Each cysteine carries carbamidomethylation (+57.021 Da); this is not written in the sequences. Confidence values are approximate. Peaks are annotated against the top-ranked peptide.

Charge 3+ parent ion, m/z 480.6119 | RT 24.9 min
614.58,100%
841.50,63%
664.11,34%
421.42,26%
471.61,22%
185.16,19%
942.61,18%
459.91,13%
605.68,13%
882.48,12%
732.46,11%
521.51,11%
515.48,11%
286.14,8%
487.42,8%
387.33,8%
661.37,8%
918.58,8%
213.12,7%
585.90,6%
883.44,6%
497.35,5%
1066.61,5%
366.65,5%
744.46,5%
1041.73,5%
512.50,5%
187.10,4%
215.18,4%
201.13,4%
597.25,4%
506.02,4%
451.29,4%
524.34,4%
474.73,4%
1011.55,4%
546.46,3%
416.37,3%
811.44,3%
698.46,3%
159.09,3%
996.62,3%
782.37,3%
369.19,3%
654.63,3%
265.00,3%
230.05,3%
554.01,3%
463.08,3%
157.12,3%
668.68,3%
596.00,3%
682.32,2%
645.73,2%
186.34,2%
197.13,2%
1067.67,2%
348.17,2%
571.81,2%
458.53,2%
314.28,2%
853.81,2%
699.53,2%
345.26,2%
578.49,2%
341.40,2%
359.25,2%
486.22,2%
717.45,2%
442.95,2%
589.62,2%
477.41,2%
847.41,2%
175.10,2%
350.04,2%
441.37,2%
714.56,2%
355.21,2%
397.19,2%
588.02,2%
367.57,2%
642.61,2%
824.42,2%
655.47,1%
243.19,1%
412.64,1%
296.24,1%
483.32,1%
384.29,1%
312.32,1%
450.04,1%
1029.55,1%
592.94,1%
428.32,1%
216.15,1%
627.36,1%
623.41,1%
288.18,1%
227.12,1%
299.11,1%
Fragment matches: {"y4": 416.37, "y5 +A": 487.42, "y7 +EK": 744.46, "y8 +P": 841.50, "y8++": 421.42, "y9 +T": 942.61, "y9++": 471.61, "y10 +V": 1041.73, "y10++": 521.51, "y11++ +E": 585.90, "y12++ +G": 614.58, "y13++ +V": 664.11, "b2 +IV": 213.12, "y1-H2O": 157.12, "a2": 185.16, "y12-H2O++ or y12-NH3++": 605.68}
Proposed sequence: IVGEVTPEKAAVAR
Probability: 99%
Runners-up: none
Mods: none
Calculated monoisotopic mass: 1438.8144 Da
Matched intensity: 57%
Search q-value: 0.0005
Order not fixed by the main ion series: E8-K9, A11-R14

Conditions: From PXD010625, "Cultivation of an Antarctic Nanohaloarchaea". The sample: run type: fraction series; organism: Candidatus Nanohaloarchaeum antarcticus with Halorubrum lacusprofundi (enrichment co-culture); material: cells (whole cell protein extract); extract: SDS-PAGE gel slice, in-gel trypsin digest; fraction: gel slice below 52 kDa. The enzyme used for digestion was trypsin. The instrument used was Orbitrap Fusion Lumos. MS2 resolution: low (0.5 m/z tolerance).